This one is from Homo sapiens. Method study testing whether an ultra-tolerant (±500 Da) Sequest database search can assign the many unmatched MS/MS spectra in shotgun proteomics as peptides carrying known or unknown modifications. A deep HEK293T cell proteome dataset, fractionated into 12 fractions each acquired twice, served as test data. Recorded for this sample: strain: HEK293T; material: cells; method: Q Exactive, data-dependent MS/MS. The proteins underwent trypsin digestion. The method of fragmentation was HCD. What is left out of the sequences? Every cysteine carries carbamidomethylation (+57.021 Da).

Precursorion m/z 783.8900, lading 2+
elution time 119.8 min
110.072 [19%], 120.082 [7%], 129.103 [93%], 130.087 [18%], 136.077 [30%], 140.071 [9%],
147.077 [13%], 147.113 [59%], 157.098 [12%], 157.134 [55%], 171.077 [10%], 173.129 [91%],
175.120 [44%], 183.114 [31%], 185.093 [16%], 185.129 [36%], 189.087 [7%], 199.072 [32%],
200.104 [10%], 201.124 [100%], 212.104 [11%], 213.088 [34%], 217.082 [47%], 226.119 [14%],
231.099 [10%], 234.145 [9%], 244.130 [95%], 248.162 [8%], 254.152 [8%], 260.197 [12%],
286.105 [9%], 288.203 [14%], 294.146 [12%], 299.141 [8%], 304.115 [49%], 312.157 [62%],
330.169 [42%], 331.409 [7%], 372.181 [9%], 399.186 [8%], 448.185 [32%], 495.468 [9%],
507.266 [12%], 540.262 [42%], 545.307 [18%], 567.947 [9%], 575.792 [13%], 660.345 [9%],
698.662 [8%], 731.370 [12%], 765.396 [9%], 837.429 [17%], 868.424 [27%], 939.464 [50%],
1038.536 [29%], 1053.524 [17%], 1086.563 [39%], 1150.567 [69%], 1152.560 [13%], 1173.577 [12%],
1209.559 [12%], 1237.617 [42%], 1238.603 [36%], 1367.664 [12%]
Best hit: SLEAQVAHADQQ(deam)LR, probability 0.55; alternatively SLEAQVAHADQ(deam)QLR, probability 0.35; alternatively ISESPSEIM(ox)ESLTK, probability 0.05
Taxon: Homo sapiens
Explained peaks for the first candidate:
110.072 [19%] <imm H>, 120.082 [7%] <?>, 129.103 [93%] <?>, 130.087 [18%] <?>, 136.077 [30%] <?>, 140.071 [9%] <?>,
147.077 [13%] <?>, 147.113 [59%] <?>, 157.098 [12%] <?>, 157.134 [55%] <?>, 171.077 [10%] <?>, 173.129 [91%] <a2>,
175.120 [44%] <y1>, 183.114 [31%] <b2-H2O>, 185.093 [16%] <?>, 185.129 [36%] <?>, 189.087 [7%] <?>, 199.072 [32%] <?>,
200.104 [10%] <?>, 201.124 [100%] <b2>, 212.104 [11%] <?>, 213.088 [34%] <?>, 217.082 [47%] <?>, 226.119 [14%] <?>,
231.099 [10%] <?>, 234.145 [9%] <?>, 244.130 [95%] <?>, 248.162 [8%] <?>, 254.152 [8%] <?>, 260.197 [12%] <?>,
286.105 [9%] <?>, 288.203 [14%] <y2>, 294.146 [12%] <?>, 299.141 [8%] <?>, 304.115 [49%] <?>, 312.157 [62%] <b3-H2O>,
330.169 [42%] <b3>, 331.409 [7%] <?>, 372.181 [9%] <?>, 399.186 [8%] <?>, 448.185 [32%] <?>, 495.468 [9%] <?>,
507.266 [12%] <?>, 540.262 [42%] <?>, 545.307 [18%] <y4>, 567.947 [9%] <?>, 575.792 [13%] <?>, 660.345 [9%] <?>,
698.662 [8%] <?>, 731.370 [12%] <y6>, 765.396 [9%] <?>, 837.429 [17%] <?>, 868.424 [27%] <y7>, 939.464 [50%] <y8>,
1038.536 [29%] <y9>, 1053.524 [17%] <?>, 1086.563 [39%] <?>, 1150.567 [69%] <b11>, 1152.560 [13%] <?>, 1173.577 [12%] <?>,
1209.559 [12%] <?>, 1237.617 [42%] <y11>, 1238.603 [36%] <?>, 1367.664 [12%] <?>